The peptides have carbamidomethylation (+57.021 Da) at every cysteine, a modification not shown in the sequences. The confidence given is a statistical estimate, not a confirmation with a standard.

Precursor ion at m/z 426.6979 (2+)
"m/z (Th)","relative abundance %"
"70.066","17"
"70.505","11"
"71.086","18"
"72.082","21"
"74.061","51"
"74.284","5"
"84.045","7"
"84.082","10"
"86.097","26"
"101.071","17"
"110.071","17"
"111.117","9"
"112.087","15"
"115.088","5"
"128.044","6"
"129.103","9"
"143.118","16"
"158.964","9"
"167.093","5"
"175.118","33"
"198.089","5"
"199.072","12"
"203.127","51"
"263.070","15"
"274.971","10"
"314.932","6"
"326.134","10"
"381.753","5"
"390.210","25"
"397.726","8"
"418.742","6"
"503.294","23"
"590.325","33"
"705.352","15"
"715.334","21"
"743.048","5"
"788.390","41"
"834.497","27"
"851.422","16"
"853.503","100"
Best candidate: M[Oxidation]DSINTR, 98%
Mods: oxidation on M1
Formula: C32H57N11O14S
Calculated monoisotopic mass: 851.3807 Da
Explained intensity: 33%
Cleavages seen: 5 of 6
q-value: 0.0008
Precursor neutral mass: 851.381 Da
Marked peaks:
| m/z | ion |
|---|---|
| 74.061 | imm T |
| 590.325 | y5 |
| 175.118 | y1 |
| 86.097 | imm L/I |
| 390.210 | y3 |
| 503.294 | y4 |
| 705.352 | y6 |
| 112.087 | imm R-NH3 |
| 263.070 | b2 |
| 199.072 | b2-CH4SO |

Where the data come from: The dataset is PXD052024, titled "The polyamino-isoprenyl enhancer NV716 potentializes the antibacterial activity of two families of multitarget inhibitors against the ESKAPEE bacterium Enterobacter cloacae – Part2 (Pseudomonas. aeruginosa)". Organism of origin: Pseudomonas aeruginosa BWHPSA046. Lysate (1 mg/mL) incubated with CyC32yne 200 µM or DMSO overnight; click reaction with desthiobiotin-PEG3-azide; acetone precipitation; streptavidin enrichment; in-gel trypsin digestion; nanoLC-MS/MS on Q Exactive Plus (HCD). Digested with trypsin. The instrument was Q Exactive Plus. Where isotope peaks gave a fragment's charge, it was converted to its singly charged m/z.